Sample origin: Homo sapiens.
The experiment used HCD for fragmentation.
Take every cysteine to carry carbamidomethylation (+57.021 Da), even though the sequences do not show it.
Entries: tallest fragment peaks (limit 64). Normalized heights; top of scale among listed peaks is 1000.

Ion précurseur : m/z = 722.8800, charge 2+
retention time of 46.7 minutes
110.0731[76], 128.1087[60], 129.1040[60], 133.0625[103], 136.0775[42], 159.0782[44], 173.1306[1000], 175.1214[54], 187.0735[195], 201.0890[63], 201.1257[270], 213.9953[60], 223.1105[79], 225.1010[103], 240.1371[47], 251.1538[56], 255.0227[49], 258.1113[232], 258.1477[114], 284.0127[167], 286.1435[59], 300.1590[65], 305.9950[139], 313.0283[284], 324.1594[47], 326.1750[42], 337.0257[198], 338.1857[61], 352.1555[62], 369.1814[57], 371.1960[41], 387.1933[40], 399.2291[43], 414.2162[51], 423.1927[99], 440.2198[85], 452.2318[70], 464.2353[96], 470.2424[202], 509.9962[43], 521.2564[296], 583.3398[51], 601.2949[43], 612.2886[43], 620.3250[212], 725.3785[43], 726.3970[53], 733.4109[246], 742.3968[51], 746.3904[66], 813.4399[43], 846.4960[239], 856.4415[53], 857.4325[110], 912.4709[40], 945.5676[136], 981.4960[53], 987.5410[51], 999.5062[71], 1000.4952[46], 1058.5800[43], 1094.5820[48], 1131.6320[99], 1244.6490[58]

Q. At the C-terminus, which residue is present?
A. Asparagine, N.

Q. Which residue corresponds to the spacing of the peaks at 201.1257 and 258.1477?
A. The residue mass of glycine (G) is 57.0215, which matches the gap of 57.0220.

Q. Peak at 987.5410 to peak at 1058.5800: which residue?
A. It works out to 71.0390, which fits alanine (A) (residue mass 71.0371).

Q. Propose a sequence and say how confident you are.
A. SIGEAIQYLHSIN (confidence 0.99)

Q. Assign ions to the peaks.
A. 110.07: H immonium, 133.06: y1, 136.08: Y immonium, 173.13: a2, 201.13: b2, 240.14: b3-H2O, 258.11: int(GEA), 258.15: b3, 300.16: int(IGE), 338.19: int(LHS), 369.18: b4-H2O, 371.20: int(IGEA), 387.19: b4, 414.22: int(YLH), 440.22: b5-H2O, 452.23: y4-H2O, 470.24: y4, 746.39: y6, 856.44: y7-H2O, 857.43: y7-NH3, 987.54: y8, 1058.58: y9, 1094.58: b10-H2O, 1244.65: y11

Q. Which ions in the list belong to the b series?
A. b2, b3 and b4.

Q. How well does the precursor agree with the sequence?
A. theoretical_mz=722.8752; error=+6.7 ppm.

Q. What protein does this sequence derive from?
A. MAP kinase-activated protein kinase 2 (MAPKAPK2, P49137), residues 169 to 181.

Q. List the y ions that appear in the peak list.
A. y1, y4, y6, y8, y9 and y11.